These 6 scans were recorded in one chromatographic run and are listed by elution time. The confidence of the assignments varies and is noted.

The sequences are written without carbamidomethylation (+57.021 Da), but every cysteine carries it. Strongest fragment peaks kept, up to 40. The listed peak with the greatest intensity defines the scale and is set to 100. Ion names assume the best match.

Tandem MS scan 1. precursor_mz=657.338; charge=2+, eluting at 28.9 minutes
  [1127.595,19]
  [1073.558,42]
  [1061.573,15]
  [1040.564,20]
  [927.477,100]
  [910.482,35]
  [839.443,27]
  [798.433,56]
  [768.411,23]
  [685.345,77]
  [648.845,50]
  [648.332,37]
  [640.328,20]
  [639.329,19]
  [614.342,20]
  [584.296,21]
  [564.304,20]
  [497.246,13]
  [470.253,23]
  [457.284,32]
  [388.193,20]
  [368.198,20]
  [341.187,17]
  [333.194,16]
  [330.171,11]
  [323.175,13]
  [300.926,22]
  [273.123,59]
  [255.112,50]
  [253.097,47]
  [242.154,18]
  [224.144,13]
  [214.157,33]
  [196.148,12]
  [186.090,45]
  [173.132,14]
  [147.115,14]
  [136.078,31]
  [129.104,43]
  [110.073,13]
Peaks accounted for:
y8 927.477
y6 685.345
b3 273.123
y7 798.433
b3-H2O 255.112
b2 186.090
prec-NH3 2+ 648.332
y4 470.253
y5 584.296
y10 2+ 564.304
y9 1040.564
b4-H2O 368.198
y10 1127.595
y3 333.194
b5-H2O 497.246
immonium H 110.073
SIE internal 330.171
Putative IDs:
1. ANSIEITNHGTR at M+1	very likely
Elemental formula: C53H89N19O20 | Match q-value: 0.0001 | Species: Carnobacterium maltaromaticum | Order not shown by the fragments: A1-N2, G10-R12

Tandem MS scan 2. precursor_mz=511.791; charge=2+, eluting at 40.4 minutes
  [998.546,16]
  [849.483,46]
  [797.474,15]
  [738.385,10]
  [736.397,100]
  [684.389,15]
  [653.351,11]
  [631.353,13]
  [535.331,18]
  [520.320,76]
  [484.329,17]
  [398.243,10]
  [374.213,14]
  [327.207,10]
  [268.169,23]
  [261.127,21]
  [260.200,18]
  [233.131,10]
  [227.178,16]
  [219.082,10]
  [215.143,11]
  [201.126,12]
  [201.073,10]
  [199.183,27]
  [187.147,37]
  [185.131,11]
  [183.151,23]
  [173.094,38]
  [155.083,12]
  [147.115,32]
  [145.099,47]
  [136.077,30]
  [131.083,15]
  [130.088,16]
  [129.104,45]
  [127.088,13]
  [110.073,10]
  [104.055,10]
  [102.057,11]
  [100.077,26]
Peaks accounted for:
y6 736.397
y4 520.320
a2 145.099
y7 849.483
y1-H2O 129.104
b2 173.094
TI-CO internal 187.147
y1 147.115
immonium Y 136.077
b3-H2O 268.169
PY internal 261.127
y2 260.200
y1-NH3 130.088
PYL internal 374.213
y5-H2O 631.353
IS internal 201.126
b2-H2O 155.083
TI internal 215.143
immonium E 102.057
PY-CO internal 233.131
Putative IDs:
1. ATISEPYLK at M+1	near certain
Elemental formula: C47H76N10O15 | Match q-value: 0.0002 | Species: Carnobacterium maltaromaticum | Order not shown by the fragments: A1-T2, S4-E5, P6-Y7

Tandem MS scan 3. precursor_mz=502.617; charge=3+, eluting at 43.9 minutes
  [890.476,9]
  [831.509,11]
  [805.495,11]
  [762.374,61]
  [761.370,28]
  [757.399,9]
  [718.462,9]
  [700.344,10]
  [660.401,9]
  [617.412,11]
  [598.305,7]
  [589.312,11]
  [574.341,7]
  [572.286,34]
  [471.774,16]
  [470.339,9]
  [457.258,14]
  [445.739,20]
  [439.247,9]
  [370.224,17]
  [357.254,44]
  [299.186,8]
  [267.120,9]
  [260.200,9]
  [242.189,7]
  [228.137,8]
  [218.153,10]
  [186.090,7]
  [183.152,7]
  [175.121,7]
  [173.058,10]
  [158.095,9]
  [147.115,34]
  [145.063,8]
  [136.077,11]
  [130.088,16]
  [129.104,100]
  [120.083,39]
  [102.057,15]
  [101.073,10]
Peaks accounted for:
y1-H2O 129.104
y3 357.254
immonium F 120.083
y1 147.115
b6 572.286
b4 370.224
y1-NH3 130.088
b5 457.258
y7 805.495
y5 617.412
immonium Q 101.073
b7 700.344
b5-H2O 439.247
y4 470.339
y6 718.462
y2 260.200
b3 299.186
y2-H2O 242.189
Putative IDs:
1. RAAASDQSTFLPLK at M+1	near certain
Elemental formula: C66H109N19O21 | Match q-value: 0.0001 | Species: Carnobacterium maltaromaticum | Order not shown by the fragments: R1-A3

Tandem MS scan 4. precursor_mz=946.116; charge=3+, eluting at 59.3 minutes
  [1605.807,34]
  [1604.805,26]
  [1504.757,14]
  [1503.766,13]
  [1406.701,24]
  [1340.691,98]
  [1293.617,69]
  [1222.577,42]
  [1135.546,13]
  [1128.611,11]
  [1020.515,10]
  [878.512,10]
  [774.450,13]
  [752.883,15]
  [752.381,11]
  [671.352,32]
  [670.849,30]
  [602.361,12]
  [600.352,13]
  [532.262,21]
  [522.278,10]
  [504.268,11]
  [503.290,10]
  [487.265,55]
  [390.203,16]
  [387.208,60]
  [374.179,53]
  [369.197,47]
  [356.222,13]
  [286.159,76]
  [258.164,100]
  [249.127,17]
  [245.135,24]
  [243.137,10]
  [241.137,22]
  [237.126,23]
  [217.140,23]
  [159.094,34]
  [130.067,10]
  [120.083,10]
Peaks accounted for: none
Putative IDs: not identified

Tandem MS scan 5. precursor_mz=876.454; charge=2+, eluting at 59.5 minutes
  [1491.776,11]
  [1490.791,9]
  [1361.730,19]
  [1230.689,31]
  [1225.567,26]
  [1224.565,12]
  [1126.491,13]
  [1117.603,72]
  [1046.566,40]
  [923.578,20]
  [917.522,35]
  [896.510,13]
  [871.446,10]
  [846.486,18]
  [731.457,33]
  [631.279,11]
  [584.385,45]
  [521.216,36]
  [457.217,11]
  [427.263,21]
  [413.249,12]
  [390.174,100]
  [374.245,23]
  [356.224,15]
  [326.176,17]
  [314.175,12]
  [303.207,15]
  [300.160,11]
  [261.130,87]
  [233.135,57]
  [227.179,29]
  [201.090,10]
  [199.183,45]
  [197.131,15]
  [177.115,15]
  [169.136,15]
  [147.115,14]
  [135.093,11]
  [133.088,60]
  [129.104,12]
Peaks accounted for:
b3 390.174
b2 261.130
y11 1117.603
a2 233.135
y6 584.385
y10 1046.566
b4 521.216
y9 917.522
y7 731.457
y12 1230.689
y4 374.245
y13 1361.730
y8 846.486
b3-CH4SO 326.176
y3 303.207
b2-CH4SO 197.131
y1 147.115
y1-H2O 129.104
LAE internal 314.175
b4-CH4SO 457.217
AE internal 201.090
Putative IDs:
1. M(ox)LEMLAEADFPIAGVK at M+1	near certain
Elemental formula: C78H127N17O24S2 | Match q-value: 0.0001 | Species: Carnobacterium maltaromaticum | Order not shown by the fragments: M1-L2, P11-I12, G14-V15

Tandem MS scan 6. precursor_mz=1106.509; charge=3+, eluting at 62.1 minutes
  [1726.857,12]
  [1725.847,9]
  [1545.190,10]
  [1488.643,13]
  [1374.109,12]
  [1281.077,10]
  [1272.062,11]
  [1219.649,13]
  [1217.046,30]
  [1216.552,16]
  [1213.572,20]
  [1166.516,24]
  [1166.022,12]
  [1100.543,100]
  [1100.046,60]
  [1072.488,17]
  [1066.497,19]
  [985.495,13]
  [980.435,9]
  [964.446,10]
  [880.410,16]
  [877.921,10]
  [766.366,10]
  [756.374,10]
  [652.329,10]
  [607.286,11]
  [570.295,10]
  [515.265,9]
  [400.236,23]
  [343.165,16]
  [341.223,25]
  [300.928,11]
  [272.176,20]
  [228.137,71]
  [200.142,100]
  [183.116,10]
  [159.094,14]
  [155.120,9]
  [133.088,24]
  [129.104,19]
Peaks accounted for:
a2 200.142
b2 228.137
y21 2+ 1217.046
b3 341.223
y20 2+ 1166.516
y3 400.236
y2 272.176
y9 1213.572
y8 1066.497
y18 2+ 1072.488
y7 880.410
LND internal 343.165
immonium W 159.094
y25 2+ 1488.643
b8 985.495
y23 2+ 1374.109
y9 2+ 607.286
y22-H2O 2+ 1272.062
y16 2+ 964.446
y26 2+ 1545.190
y5 652.329
b6 756.374
y22 2+ 1281.077
y6 766.366
b5 570.295
y4 515.265
Putative IDs:
1. NILNDWQTGMSEGDGWN(deam)ALFWNNHDQPR at M+1	very likely
Elemental formula: C145H202N42O47S | Species: Carnobacterium maltaromaticum | Order not shown by the fragments: N1-I2, N4-D5, G9-M10, S11-E12, G13-L19, P27-R28

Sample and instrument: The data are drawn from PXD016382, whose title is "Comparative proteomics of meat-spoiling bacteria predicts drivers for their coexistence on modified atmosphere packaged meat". Sample details: material: bacterial cells; medium: meat simulation medium; time: exponential growth phase. Digestion was done with trypsin. Peptides were fragmented with HCD and the spectra were recorded on Q Exactive HF-X.